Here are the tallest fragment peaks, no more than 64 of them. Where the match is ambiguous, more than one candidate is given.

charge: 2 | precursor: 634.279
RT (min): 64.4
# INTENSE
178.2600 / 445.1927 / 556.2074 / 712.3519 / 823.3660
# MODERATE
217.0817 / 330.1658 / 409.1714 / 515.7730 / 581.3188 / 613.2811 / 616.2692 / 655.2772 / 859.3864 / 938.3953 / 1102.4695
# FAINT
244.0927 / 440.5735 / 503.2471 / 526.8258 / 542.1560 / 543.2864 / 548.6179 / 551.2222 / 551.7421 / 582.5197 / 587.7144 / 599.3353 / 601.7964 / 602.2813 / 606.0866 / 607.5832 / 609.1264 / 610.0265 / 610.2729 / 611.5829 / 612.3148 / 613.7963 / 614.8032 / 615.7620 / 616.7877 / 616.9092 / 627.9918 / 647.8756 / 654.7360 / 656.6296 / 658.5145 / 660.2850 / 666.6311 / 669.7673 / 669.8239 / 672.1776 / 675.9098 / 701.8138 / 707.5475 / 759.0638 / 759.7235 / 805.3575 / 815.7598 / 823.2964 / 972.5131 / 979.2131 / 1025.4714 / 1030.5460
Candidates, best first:
  SELDPAVM[+15.9949]DQF (confidence 99%)
Modifications: oxidation on M8
Formula: C54H82N12O21S
Theoretical neutral mass: 1266.5438 Da
Backbone bonds with an ion: 7 of 10
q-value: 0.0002
Taxon: Homo sapiens
Order not fixed by the main ion series: S1-E2, P5-A6, D9-Q10
Peak assignments:
| m/z | ion |
|---|---|
| 409.1714 | y3 |
| 556.2074 | y4 |
| 655.2772 | y5 |
| 823.3660 | y7 |
| 938.3953 | y8 |
| 217.0817 | b2 |
| 330.1658 | b3 |
| 445.1927 | b4 |
| 613.2811 | b6 |
| 712.3519 | b7 |
| 859.3864 | b8 |
| 1102.4695 | b10 |
| 805.3575 | y7-H2O |
| 602.2813 | p-CH4SO++ |
| 244.0927 | int(DQ) |

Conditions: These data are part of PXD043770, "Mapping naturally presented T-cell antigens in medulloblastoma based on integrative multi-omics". Sample organism: Homo sapiens. Sample details: material: brain tumor tissue; clinical group: medulloblastoma; extract: HLA class I immunoprecipitation (W6/32). Digestion: none; peptides measured without protease treatment. Peptides were fragmented with CID and the spectra were recorded on Orbitrap Fusion Lumos.